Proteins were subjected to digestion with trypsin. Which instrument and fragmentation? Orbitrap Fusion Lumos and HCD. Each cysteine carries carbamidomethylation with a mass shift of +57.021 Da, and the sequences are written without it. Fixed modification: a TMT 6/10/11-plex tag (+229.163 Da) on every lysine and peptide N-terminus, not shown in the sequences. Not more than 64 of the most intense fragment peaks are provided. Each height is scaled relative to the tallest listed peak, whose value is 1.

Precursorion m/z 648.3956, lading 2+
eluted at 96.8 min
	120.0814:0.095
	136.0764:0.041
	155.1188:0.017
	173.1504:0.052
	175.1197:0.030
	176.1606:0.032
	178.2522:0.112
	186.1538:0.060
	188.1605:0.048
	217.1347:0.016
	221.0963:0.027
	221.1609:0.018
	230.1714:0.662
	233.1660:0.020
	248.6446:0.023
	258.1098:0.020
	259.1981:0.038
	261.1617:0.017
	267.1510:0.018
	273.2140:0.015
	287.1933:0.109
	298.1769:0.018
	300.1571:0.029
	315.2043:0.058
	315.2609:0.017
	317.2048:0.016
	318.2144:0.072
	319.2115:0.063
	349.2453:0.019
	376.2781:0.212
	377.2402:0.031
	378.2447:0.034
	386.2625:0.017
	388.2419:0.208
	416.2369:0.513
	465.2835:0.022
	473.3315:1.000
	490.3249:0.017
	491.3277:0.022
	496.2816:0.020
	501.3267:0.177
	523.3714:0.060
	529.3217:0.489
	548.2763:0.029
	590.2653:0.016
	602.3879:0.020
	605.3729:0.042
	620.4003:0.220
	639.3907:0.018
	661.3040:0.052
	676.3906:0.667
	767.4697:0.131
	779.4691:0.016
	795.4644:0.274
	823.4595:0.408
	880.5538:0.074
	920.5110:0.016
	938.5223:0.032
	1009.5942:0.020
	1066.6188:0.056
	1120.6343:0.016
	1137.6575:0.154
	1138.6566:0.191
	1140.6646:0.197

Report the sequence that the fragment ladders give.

The precursor ion (m/z 648.3956, charge 2+) has a neutral mass of 1294.777 Da.

From the C-terminus, the y series, with water plus one proton (19.018) as its origin:
y1 376.2781: +357.2603 = K(+229.16)
y2 473.3315: +97.0534 = P
y3 620.4003: +147.0688 = F
y4 767.4697: +147.0694 = F
y5 880.5538: +113.0841 = L/I
y6 1009.5942: +129.0404 = E
Whole peptide (MH+) minus the last y ion: 286.19 = G with the terminal +229.16

From the N-terminus, the b series, with one proton (1.007) as its origin:
b1 287.1933: +286.1860 = G with the terminal +229.16
b2 416.2369: +129.0436 = E
b3 529.3217: +113.0848 = L/I
b4 676.3906: +147.0689 = F
b5 823.4595: +147.0689 = F
b6 920.5110: +97.0515 = P
MH+ minus water minus the last b ion: 357.26 = K(+229.16)

The peptide GELFFPK is the match, with a theoretical mass of 1294.769 Da. The steps do not tell L from I, so the letters chosen there are not shown by the ladders.

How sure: 99%
Peaks accounted for: 473.3315 y2, 676.3906 b4, 230.1714 intact tag, 416.2369 b2, 529.3217 b3, 823.4595 b5, 795.4644 a5, 620.4003 y3, 376.2781 y1, 388.2419 a2, 501.3267 a3, 767.4697 y4, 287.1933 b1, 120.0814 immonium F, 880.5538 y5, 259.1981 a1, 233.1660 LF-CO internal, 602.3879 y3-H2O, 1009.5942 y6, 639.3907 parent-H2O²⁺, 261.1617 LF internal, 920.5110 b6